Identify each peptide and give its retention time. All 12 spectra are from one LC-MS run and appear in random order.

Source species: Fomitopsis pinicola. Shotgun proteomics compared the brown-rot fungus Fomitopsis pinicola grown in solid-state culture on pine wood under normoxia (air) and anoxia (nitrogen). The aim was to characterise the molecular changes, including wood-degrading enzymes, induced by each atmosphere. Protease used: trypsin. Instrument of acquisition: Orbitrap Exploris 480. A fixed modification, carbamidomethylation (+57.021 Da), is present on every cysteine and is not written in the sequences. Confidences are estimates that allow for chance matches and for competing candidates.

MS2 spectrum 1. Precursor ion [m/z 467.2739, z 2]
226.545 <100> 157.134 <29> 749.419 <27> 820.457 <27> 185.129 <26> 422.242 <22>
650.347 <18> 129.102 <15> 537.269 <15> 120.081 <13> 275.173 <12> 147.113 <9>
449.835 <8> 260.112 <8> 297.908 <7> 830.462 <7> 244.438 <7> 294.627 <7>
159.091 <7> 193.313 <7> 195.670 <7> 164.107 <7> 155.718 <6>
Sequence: IAVLDFGAK (99%)
Peak labels:
226.545 <100> [unknown] 157.134 <29> [a2] 749.419 <27> [y7] 820.457 <27> [y8] 185.129 <26> [b2] 422.242 <22> [y4]
650.347 <18> [y6] 129.102 <15> [y1-H2O] 537.269 <15> [y5] 120.081 <13> [Imm-F] 275.173 <12> [y3] 147.113 <9> [y1]
449.835 <8> [unknown] 260.112 <8> [unknown] 297.908 <7> [unknown] 830.462 <7> [unknown] 244.438 <7> [unknown] 294.627 <7> [unknown]
159.091 <7> [unknown] 193.313 <7> [unknown] 195.670 <7> [unknown] 164.107 <7> [unknown] 155.718 <6> [unknown]
Eluted at 61.5 min

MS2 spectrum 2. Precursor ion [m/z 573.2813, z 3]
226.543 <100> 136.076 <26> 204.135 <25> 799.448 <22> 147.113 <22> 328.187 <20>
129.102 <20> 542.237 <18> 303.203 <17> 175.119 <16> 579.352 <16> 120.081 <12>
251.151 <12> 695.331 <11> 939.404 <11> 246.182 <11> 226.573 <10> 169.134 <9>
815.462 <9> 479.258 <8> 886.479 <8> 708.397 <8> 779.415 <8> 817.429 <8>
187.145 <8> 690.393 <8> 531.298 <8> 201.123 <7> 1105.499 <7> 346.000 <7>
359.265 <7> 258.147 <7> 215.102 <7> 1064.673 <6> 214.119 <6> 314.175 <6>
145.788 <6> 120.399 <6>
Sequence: LHLDSEEDAEYIVGK (99%)
Peak labels:
226.543 <100> [unknown] 136.076 <26> [Imm-Y] 204.135 <25> [y2] 799.448 <22> [unknown] 147.113 <22> [y1] 328.187 <20> [unknown]
129.102 <20> [y1-H2O] 542.237 <18> [unknown] 303.203 <17> [y3] 175.119 <16> [unknown] 579.352 <16> [y5] 120.081 <12> [unknown]
251.151 <12> [b2] 695.331 <11> [b6] 939.404 <11> [b8] 246.182 <11> [unknown] 226.573 <10> [unknown] 169.134 <9> [unknown]
815.462 <9> [unknown] 479.258 <8> [b4] 886.479 <8> [unknown] 708.397 <8> [y6] 779.415 <8> [unknown] 817.429 <8> [unknown]
187.145 <8> [unknown] 690.393 <8> [y6-H2O] 531.298 <8> [unknown] 201.123 <7> [unknown] 1105.499 <7> [unknown] 346.000 <7> [unknown]
359.265 <7> [unknown] 258.147 <7> [unknown] 215.102 <7> [unknown] 1064.673 <6> [unknown] 214.119 <6> [unknown] 314.175 <6> [unknown]
145.788 <6> [unknown] 120.399 <6> [unknown]
Eluted at 52.8 min

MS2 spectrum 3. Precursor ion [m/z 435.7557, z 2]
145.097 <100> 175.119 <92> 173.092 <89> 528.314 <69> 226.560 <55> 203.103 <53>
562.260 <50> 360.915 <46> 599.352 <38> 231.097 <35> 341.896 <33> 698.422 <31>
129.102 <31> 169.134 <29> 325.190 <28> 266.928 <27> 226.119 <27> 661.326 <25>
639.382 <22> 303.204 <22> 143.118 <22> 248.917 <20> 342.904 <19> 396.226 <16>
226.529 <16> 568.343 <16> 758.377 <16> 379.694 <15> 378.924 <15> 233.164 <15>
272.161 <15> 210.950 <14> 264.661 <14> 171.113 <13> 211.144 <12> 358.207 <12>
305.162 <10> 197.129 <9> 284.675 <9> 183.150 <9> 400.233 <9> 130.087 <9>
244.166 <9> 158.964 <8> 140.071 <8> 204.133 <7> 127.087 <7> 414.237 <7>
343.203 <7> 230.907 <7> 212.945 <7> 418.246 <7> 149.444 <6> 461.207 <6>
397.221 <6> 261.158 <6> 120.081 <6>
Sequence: TAVAPQVGK (99%)
Peak labels:
145.097 <100> [a2] 175.119 <92> [unknown] 173.092 <89> [b2] 528.314 <69> [y5] 226.560 <55> [unknown] 203.103 <53> [unknown]
562.260 <50> [unknown] 360.915 <46> [unknown] 599.352 <38> [y6] 231.097 <35> [unknown] 341.896 <33> [unknown] 698.422 <31> [y7]
129.102 <31> [y1-H2O] 169.134 <29> [unknown] 325.190 <28> [b4-H2O] 266.928 <27> [unknown] 226.119 <27> [unknown] 661.326 <25> [unknown]
639.382 <22> [unknown] 303.204 <22> [y3] 143.118 <22> [unknown] 248.917 <20> [unknown] 342.904 <19> [unknown] 396.226 <16> [int. VAPQ]
226.529 <16> [unknown] 568.343 <16> [unknown] 758.377 <16> [unknown] 379.694 <15> [unknown] 378.924 <15> [unknown] 233.164 <15> [unknown]
272.161 <15> [b3] 210.950 <14> [unknown] 264.661 <14> [y5^2] 171.113 <13> [unknown] 211.144 <12> [unknown] 358.207 <12> [unknown]
305.162 <10> [unknown] 197.129 <9> [unknown] 284.675 <9> [unknown] 183.150 <9> [unknown] 400.233 <9> [unknown] 130.087 <9> [y1-NH3]
244.166 <9> [a3] 158.964 <8> [unknown] 140.071 <8> [unknown] 204.133 <7> [y2] 127.087 <7> [unknown] 414.237 <7> [y4-NH3]
343.203 <7> [b4] 230.907 <7> [unknown] 212.945 <7> [unknown] 418.246 <7> [unknown] 149.444 <6> [unknown] 461.207 <6> [unknown]
397.221 <6> [unknown] 261.158 <6> [unknown] 120.081 <6> [unknown]
Eluted at 16.6 min

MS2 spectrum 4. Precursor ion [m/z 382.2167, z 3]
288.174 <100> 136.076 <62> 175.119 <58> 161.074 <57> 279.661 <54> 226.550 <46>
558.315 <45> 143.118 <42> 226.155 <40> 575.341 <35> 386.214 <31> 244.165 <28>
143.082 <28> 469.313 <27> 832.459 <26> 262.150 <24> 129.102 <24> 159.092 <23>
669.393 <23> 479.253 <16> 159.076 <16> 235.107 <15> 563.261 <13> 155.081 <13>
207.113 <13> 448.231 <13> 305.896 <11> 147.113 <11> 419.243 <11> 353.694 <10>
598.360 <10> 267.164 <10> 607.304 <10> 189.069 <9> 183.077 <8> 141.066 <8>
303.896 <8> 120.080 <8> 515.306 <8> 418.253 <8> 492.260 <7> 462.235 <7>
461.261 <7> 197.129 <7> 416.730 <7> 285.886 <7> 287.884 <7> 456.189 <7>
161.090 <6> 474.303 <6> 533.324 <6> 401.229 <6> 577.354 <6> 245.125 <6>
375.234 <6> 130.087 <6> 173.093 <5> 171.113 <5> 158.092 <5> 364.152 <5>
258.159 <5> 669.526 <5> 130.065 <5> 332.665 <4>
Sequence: AAGIYAEPKPK (99%)
Peak labels:
288.174 <100> [unknown] 136.076 <62> [Imm-Y] 175.119 <58> [unknown] 161.074 <57> [unknown] 279.661 <54> [unknown] 226.550 <46> [unknown]
558.315 <45> [unknown] 143.118 <42> [unknown] 226.155 <40> [y2-H2O] 575.341 <35> [unknown] 386.214 <31> [unknown] 244.165 <28> [y2]
143.082 <28> [b2] 469.313 <27> [y4] 832.459 <26> [y7] 262.150 <24> [unknown] 129.102 <24> [y1-H2O] 159.092 <23> [unknown]
669.393 <23> [y6] 479.253 <16> [unknown] 159.076 <16> [unknown] 235.107 <15> [unknown] 563.261 <13> [unknown] 155.081 <13> [unknown]
207.113 <13> [unknown] 448.231 <13> [unknown] 305.896 <11> [unknown] 147.113 <11> [y1] 419.243 <11> [unknown] 353.694 <10> [unknown]
598.360 <10> [y5] 267.164 <10> [unknown] 607.304 <10> [unknown] 189.069 <9> [unknown] 183.077 <8> [unknown] 141.066 <8> [unknown]
303.896 <8> [unknown] 120.080 <8> [unknown] 515.306 <8> [unknown] 418.253 <8> [unknown] 492.260 <7> [unknown] 462.235 <7> [unknown]
461.261 <7> [unknown] 197.129 <7> [unknown] 416.730 <7> [y7^2] 285.886 <7> [unknown] 287.884 <7> [unknown] 456.189 <7> [unknown]
161.090 <6> [unknown] 474.303 <6> [unknown] 533.324 <6> [unknown] 401.229 <6> [unknown] 577.354 <6> [unknown] 245.125 <6> [unknown]
375.234 <6> [unknown] 130.087 <6> [y1-NH3] 173.093 <5> [unknown] 171.113 <5> [unknown] 158.092 <5> [unknown] 364.152 <5> [unknown]
258.159 <5> [unknown] 669.526 <5> [unknown] 130.065 <5> [unknown] 332.665 <4> [unknown]
Eluted at 17.0 min

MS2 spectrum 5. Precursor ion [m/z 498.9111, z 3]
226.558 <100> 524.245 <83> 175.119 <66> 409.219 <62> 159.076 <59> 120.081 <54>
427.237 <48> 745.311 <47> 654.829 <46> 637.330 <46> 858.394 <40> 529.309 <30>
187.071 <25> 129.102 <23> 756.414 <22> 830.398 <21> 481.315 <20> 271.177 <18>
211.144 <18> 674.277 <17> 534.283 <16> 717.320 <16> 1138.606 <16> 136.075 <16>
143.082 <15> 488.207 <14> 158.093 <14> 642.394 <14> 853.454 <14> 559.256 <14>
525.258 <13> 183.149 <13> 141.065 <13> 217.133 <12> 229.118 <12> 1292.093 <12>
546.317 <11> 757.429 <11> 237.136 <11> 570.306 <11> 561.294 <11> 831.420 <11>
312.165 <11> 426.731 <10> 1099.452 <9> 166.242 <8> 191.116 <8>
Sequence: DASERDAIIDSFR (99%)
Peak labels:
226.558 <100> [unknown] 524.245 <83> [y4] 175.119 <66> [y1] 409.219 <62> [y3] 159.076 <59> [a2] 120.081 <54> [Imm-F]
427.237 <48> [unknown] 745.311 <47> [b7] 654.829 <46> [y11^2] 637.330 <46> [y5] 858.394 <40> [b8] 529.309 <30> [unknown]
187.071 <25> [b2] 129.102 <23> [unknown] 756.414 <22> [unknown] 830.398 <21> [a8] 481.315 <20> [unknown] 271.177 <18> [unknown]
211.144 <18> [unknown] 674.277 <17> [b6] 534.283 <16> [unknown] 717.320 <16> [a7] 1138.606 <16> [unknown] 136.075 <16> [unknown]
143.082 <15> [unknown] 488.207 <14> [int. SERD] 158.093 <14> [y1-NH3] 642.394 <14> [unknown] 853.454 <14> [unknown] 559.256 <14> [unknown]
525.258 <13> [unknown] 183.149 <13> [unknown] 141.065 <13> [unknown] 217.133 <12> [unknown] 229.118 <12> [int. ID] 1292.093 <12> [unknown]
546.317 <11> [unknown] 757.429 <11> [unknown] 237.136 <11> [unknown] 570.306 <11> [unknown] 561.294 <11> [unknown] 831.420 <11> [unknown]
312.165 <11> [unknown] 426.731 <10> [unknown] 1099.452 <9> [unknown] 166.242 <8> [unknown] 191.116 <8> [unknown]
Eluted at 55.9 min

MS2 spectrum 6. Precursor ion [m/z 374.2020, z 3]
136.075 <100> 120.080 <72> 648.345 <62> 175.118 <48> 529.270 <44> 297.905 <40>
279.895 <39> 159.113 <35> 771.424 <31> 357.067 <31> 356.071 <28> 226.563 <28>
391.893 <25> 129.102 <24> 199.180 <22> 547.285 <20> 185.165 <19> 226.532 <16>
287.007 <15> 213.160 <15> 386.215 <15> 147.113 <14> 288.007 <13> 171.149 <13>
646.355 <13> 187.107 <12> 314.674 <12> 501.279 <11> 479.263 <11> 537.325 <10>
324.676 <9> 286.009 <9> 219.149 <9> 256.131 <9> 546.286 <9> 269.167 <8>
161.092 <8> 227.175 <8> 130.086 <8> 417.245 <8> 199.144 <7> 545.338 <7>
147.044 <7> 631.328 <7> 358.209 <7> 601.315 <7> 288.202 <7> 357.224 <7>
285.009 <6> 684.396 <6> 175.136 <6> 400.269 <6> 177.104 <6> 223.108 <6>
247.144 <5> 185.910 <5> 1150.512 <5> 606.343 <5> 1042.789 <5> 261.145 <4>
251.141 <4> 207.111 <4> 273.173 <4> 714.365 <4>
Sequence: YSVSFHRPK (99%)
Peak labels:
136.075 <100> [Imm-Y] 120.080 <72> [Imm-F] 648.345 <62> [unknown] 175.118 <48> [unknown] 529.270 <44> [unknown] 297.905 <40> [unknown]
279.895 <39> [unknown] 159.113 <35> [unknown] 771.424 <31> [y6] 357.067 <31> [unknown] 356.071 <28> [unknown] 226.563 <28> [unknown]
391.893 <25> [unknown] 129.102 <24> [y1-H2O] 199.180 <22> [unknown] 547.285 <20> [unknown] 185.165 <19> [unknown] 226.532 <16> [unknown]
287.007 <15> [unknown] 213.160 <15> [unknown] 386.215 <15> [y6^2] 147.113 <14> [y1] 288.007 <13> [unknown] 171.149 <13> [unknown]
646.355 <13> [unknown] 187.107 <12> [unknown] 314.674 <12> [unknown] 501.279 <11> [unknown] 479.263 <11> [y8^2] 537.325 <10> [y4]
324.676 <9> [unknown] 286.009 <9> [unknown] 219.149 <9> [unknown] 256.131 <9> [unknown] 546.286 <9> [unknown] 269.167 <8> [y4^2]
161.092 <8> [unknown] 227.175 <8> [unknown] 130.086 <8> [y1-NH3] 417.245 <8> [unknown] 199.144 <7> [unknown] 545.338 <7> [unknown]
147.044 <7> [unknown] 631.328 <7> [unknown] 358.209 <7> [unknown] 601.315 <7> [unknown] 288.202 <7> [unknown] 357.224 <7> [unknown]
285.009 <6> [unknown] 684.396 <6> [y5] 175.136 <6> [unknown] 400.269 <6> [y3] 177.104 <6> [unknown] 223.108 <6> [a2]
247.144 <5> [unknown] 185.910 <5> [unknown] 1150.512 <5> [unknown] 606.343 <5> [unknown] 1042.789 <5> [unknown] 261.145 <4> [unknown]
251.141 <4> [unknown] 207.111 <4> [unknown] 273.173 <4> [unknown] 714.365 <4> [unknown]
Eluted at 18.9 min

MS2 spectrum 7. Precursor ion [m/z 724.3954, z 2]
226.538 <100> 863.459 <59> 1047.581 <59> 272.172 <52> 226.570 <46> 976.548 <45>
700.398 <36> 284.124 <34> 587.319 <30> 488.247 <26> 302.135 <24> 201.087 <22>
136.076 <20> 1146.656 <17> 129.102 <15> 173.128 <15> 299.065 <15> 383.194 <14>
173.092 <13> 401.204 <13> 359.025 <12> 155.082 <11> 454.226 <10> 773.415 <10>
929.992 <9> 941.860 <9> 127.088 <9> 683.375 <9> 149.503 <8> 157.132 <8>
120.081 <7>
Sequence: AETVALYLVSEPR (99%)
Peak labels:
226.538 <100> [unknown] 863.459 <59> [y7] 1047.581 <59> [b10] 272.172 <52> [y2] 226.570 <46> [unknown] 976.548 <45> [y8]
700.398 <36> [y6] 284.124 <34> [b3-H2O] 587.319 <30> [y5] 488.247 <26> [y4] 302.135 <24> [b3] 201.087 <22> [b2]
136.076 <20> [Imm-Y] 1146.656 <17> [y10] 129.102 <15> [unknown] 173.128 <15> [unknown] 299.065 <15> [unknown] 383.194 <14> [b4-H2O]
173.092 <13> [a2] 401.204 <13> [b4] 359.025 <12> [unknown] 155.082 <11> [unknown] 454.226 <10> [b5-H2O] 773.415 <10> [unknown]
929.992 <9> [unknown] 941.860 <9> [unknown] 127.088 <9> [unknown] 683.375 <9> [y6-NH3] 149.503 <8> [unknown] 157.132 <8> [unknown]
120.081 <7> [unknown]
Eluted at 69.1 min

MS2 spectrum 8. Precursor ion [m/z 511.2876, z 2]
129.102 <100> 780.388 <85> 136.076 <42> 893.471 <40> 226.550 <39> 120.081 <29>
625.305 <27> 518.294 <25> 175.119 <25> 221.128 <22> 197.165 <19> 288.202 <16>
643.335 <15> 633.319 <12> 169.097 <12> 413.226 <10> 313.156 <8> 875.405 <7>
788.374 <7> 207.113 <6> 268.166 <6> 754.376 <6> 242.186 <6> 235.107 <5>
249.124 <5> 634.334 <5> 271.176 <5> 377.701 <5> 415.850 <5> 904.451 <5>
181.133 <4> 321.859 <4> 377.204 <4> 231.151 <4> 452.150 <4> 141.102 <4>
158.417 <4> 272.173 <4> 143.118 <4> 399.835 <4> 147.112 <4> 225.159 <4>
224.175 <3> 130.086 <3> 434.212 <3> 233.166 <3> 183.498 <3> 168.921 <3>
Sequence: KIFDTEIR (99%)
Peak labels:
129.102 <100> [unknown] 780.388 <85> [y6] 136.076 <42> [unknown] 893.471 <40> [y7] 226.550 <39> [unknown] 120.081 <29> [Imm-F]
625.305 <27> [unknown] 518.294 <25> [y4] 175.119 <25> [y1] 221.128 <22> [unknown] 197.165 <19> [unknown] 288.202 <16> [y2]
643.335 <15> [unknown] 633.319 <12> [y5] 169.097 <12> [unknown] 413.226 <10> [unknown] 313.156 <8> [unknown] 875.405 <7> [unknown]
788.374 <7> [unknown] 207.113 <6> [unknown] 268.166 <6> [unknown] 754.376 <6> [unknown] 242.186 <6> [b2] 235.107 <5> [unknown]
249.124 <5> [unknown] 634.334 <5> [unknown] 271.176 <5> [y2-NH3] 377.701 <5> [unknown] 415.850 <5> [unknown] 904.451 <5> [unknown]
181.133 <4> [unknown] 321.859 <4> [unknown] 377.204 <4> [unknown] 231.151 <4> [unknown] 452.150 <4> [unknown] 141.102 <4> [unknown]
158.417 <4> [unknown] 272.173 <4> [unknown] 143.118 <4> [unknown] 399.835 <4> [unknown] 147.112 <4> [unknown] 225.159 <4> [b2-NH3]
224.175 <3> [b2-H2O] 130.086 <3> [unknown] 434.212 <3> [unknown] 233.166 <3> [unknown] 183.498 <3> [unknown] 168.921 <3> [unknown]
Eluted at 30.0 min

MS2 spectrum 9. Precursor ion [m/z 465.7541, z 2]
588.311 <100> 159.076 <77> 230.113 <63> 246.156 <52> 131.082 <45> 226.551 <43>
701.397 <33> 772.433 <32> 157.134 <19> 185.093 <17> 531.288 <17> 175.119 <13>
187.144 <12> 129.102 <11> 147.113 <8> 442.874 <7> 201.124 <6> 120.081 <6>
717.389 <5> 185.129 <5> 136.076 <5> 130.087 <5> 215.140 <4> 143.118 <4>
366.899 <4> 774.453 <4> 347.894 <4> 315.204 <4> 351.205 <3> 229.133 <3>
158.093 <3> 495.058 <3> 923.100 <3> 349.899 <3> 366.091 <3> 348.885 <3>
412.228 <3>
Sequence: SAALGGLDAR (99%)
Peak labels:
588.311 <100> [y6] 159.076 <77> [b2] 230.113 <63> [b3] 246.156 <52> [y2] 131.082 <45> [a2] 226.551 <43> [unknown]
701.397 <33> [y7] 772.433 <32> [y8] 157.134 <19> [int. AL-CO] 185.093 <17> [unknown] 531.288 <17> [y5] 175.119 <13> [y1]
187.144 <12> [unknown] 129.102 <11> [unknown] 147.113 <8> [unknown] 442.874 <7> [unknown] 201.124 <6> [unknown] 120.081 <6> [unknown]
717.389 <5> [unknown] 185.129 <5> [int. AL] 136.076 <5> [unknown] 130.087 <5> [unknown] 215.140 <4> [unknown] 143.118 <4> [unknown]
366.899 <4> [unknown] 774.453 <4> [unknown] 347.894 <4> [unknown] 315.204 <4> [unknown] 351.205 <3> [y7^2] 229.133 <3> [y2-NH3]
158.093 <3> [y1-NH3] 495.058 <3> [unknown] 923.100 <3> [unknown] 349.899 <3> [unknown] 366.091 <3> [unknown] 348.885 <3> [unknown]
412.228 <3> [unknown]
Eluted at 28.8 min

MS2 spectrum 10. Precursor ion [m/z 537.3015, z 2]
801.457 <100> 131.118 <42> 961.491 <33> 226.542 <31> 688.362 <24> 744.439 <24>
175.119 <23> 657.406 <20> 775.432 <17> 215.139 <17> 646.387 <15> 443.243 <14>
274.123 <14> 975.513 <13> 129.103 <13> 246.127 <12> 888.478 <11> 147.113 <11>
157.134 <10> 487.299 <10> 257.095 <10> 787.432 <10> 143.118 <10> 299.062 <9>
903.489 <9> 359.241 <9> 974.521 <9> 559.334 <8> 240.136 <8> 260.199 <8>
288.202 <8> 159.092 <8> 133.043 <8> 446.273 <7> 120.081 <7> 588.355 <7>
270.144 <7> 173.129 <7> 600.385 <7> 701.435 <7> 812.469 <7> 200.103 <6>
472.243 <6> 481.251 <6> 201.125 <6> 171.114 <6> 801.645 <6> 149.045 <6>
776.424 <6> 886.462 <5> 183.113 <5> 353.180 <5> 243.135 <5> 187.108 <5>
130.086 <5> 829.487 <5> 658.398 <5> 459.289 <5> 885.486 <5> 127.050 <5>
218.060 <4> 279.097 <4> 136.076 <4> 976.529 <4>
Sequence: VAQESLSALR (99%)
Peak labels:
801.457 <100> [unknown] 131.118 <42> [unknown] 961.491 <33> [unknown] 226.542 <31> [unknown] 688.362 <24> [unknown] 744.439 <24> [unknown]
175.119 <23> [y1] 657.406 <20> [unknown] 775.432 <17> [y7] 215.139 <17> [unknown] 646.387 <15> [y6] 443.243 <14> [y8-H2O^2]
274.123 <14> [unknown] 975.513 <13> [unknown] 129.103 <13> [unknown] 246.127 <12> [unknown] 888.478 <11> [unknown] 147.113 <11> [unknown]
157.134 <10> [unknown] 487.299 <10> [unknown] 257.095 <10> [unknown] 787.432 <10> [unknown] 143.118 <10> [a2] 299.062 <9> [unknown]
903.489 <9> [y8] 359.241 <9> [y3] 974.521 <9> [y9] 559.334 <8> [unknown] 240.136 <8> [unknown] 260.199 <8> [unknown]
288.202 <8> [y2] 159.092 <8> [unknown] 133.043 <8> [unknown] 446.273 <7> [y4] 120.081 <7> [unknown] 588.355 <7> [unknown]
270.144 <7> [unknown] 173.129 <7> [unknown] 600.385 <7> [unknown] 701.435 <7> [unknown] 812.469 <7> [unknown] 200.103 <6> [unknown]
472.243 <6> [unknown] 481.251 <6> [unknown] 201.125 <6> [unknown] 171.114 <6> [b2] 801.645 <6> [unknown] 149.045 <6> [unknown]
776.424 <6> [unknown] 886.462 <5> [y8-NH3] 183.113 <5> [unknown] 353.180 <5> [unknown] 243.135 <5> [unknown] 187.108 <5> [unknown]
130.086 <5> [unknown] 829.487 <5> [unknown] 658.398 <5> [unknown] 459.289 <5> [unknown] 885.486 <5> [y8-H2O] 127.050 <5> [unknown]
218.060 <4> [unknown] 279.097 <4> [unknown] 136.076 <4> [unknown] 976.529 <4> [unknown]
Eluted at 33.0 min

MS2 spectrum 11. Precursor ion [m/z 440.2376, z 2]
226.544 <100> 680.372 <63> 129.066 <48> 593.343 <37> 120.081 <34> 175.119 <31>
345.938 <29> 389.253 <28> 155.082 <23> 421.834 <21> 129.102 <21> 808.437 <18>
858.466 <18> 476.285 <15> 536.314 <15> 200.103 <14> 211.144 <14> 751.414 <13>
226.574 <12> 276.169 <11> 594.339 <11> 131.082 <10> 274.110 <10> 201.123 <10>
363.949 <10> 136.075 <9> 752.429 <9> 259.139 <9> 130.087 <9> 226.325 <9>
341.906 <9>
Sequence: AGASGFLTR (99%)
Peak labels:
226.544 <100> [unknown] 680.372 <63> [y6] 129.066 <48> [b2] 593.343 <37> [y5] 120.081 <34> [Imm-F] 175.119 <31> [y1]
345.938 <29> [unknown] 389.253 <28> [y3] 155.082 <23> [unknown] 421.834 <21> [unknown] 129.102 <21> [unknown] 808.437 <18> [y8]
858.466 <18> [unknown] 476.285 <15> [unknown] 536.314 <15> [y4] 200.103 <14> [b3] 211.144 <14> [unknown] 751.414 <13> [y7]
226.574 <12> [unknown] 276.169 <11> [y2] 594.339 <11> [unknown] 131.082 <10> [unknown] 274.110 <10> [unknown] 201.123 <10> [unknown]
363.949 <10> [unknown] 136.075 <9> [unknown] 752.429 <9> [unknown] 259.139 <9> [y2-NH3] 130.087 <9> [unknown] 226.325 <9> [unknown]
341.906 <9> [unknown]
Eluted at 30.5 min

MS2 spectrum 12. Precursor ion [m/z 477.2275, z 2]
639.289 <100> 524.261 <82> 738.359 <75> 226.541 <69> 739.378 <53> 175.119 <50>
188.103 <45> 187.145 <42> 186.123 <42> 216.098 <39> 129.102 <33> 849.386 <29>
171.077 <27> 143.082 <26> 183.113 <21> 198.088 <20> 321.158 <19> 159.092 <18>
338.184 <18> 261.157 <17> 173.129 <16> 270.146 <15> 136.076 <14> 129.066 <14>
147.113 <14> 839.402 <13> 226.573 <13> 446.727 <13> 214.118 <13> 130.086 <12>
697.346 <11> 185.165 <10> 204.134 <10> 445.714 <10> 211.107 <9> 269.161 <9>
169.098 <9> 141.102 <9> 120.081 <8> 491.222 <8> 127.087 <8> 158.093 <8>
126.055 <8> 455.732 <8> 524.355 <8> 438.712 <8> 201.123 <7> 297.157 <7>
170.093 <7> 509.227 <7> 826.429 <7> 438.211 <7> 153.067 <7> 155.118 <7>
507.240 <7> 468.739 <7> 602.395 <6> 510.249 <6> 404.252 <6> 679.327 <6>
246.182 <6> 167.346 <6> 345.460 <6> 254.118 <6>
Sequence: NTVDWYR (99%)
Peak labels:
639.289 <100> [y4] 524.261 <82> [y3] 738.359 <75> [y5] 226.541 <69> [unknown] 739.378 <53> [unknown] 175.119 <50> [y1]
188.103 <45> [a2] 187.145 <42> [unknown] 186.123 <42> [unknown] 216.098 <39> [b2] 129.102 <33> [unknown] 849.386 <29> [unknown]
171.077 <27> [unknown] 143.082 <26> [unknown] 183.113 <21> [int. TV-H2O] 198.088 <20> [b2-H2O] 321.158 <19> [y2-NH3] 159.092 <18> [Imm-W]
338.184 <18> [y2] 261.157 <17> [unknown] 173.129 <16> [int. TV-CO] 270.146 <15> [unknown] 136.076 <14> [Imm-Y] 129.066 <14> [unknown]
147.113 <14> [unknown] 839.402 <13> [y6] 226.573 <13> [unknown] 446.727 <13> [unknown] 214.118 <13> [unknown] 130.086 <12> [unknown]
697.346 <11> [unknown] 185.165 <10> [unknown] 204.134 <10> [unknown] 445.714 <10> [unknown] 211.107 <9> [unknown] 269.161 <9> [unknown]
169.098 <9> [unknown] 141.102 <9> [unknown] 120.081 <8> [unknown] 491.222 <8> [unknown] 127.087 <8> [unknown] 158.093 <8> [y1-NH3]
126.055 <8> [unknown] 455.732 <8> [unknown] 524.355 <8> [unknown] 438.712 <8> [unknown] 201.123 <7> [int. TV] 297.157 <7> [b3-H2O]
170.093 <7> [unknown] 509.227 <7> [unknown] 826.429 <7> [unknown] 438.211 <7> [unknown] 153.067 <7> [unknown] 155.118 <7> [unknown]
507.240 <7> [y3-NH3] 468.739 <7> [unknown] 602.395 <6> [unknown] 510.249 <6> [unknown] 404.252 <6> [unknown] 679.327 <6> [unknown]
246.182 <6> [unknown] 167.346 <6> [unknown] 345.460 <6> [unknown] 254.118 <6> [unknown]
Eluted at 37.4 min